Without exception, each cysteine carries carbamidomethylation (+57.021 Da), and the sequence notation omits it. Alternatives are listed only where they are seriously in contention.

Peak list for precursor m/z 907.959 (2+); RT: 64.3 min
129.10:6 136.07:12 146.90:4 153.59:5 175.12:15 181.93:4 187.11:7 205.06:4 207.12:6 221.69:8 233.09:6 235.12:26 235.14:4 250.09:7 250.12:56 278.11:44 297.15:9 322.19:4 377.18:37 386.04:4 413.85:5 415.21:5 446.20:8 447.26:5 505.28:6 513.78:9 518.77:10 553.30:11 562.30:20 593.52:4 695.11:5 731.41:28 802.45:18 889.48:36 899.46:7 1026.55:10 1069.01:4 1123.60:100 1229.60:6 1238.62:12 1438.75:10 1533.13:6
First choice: NYVSLDPHSAPAQIFR, probability 99%
PTMs: none; Elemental formula: C82H123N23O24; Monoisotopic mass: 1813.9111 Da; Explained intensity: 81%; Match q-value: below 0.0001; Taxon: Nitrospira moscoviensis; Order not shown by the fragments: N1-Y2, S4-L5, P11-I14
Marked peaks: 136.07 = immonium Y, 175.12 = y1+, 187.11 = internal-VS, 207.12 = internal-PH-CO, 235.12 = internal-PH, 250.12 = a2+, 278.11 = b2+, 297.15 = internal-PAQ, 322.19 = y2+, 377.18 = b3+, 415.21 = internal-VSLD, 446.20 = b4-H2O+, 513.78 = y9++, 553.30 = y10-H2O++, 562.30 = y10++, 731.41 = y6+, 802.45 = y7+, 889.48 = y8+, 1026.55 = y9+, 1123.60 = y10+, 1238.62 = y11+, 1438.75 = y13+

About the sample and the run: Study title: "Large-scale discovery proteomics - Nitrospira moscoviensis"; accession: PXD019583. In terms of species, the sample is from Nitrospira moscoviensis. Sample details: run type: fraction series; strain: M-1; genome: NZ_CP011801.1; material: cells; medium: NOB mineral salts medium with nitrite; setting: membrane bioreactor, steady state; extract: soluble protein fraction, high pH reversed-phase fractionated; fraction: high pH fraction 6. Digest: trypsin. Mass spectrometer: Q Exactive.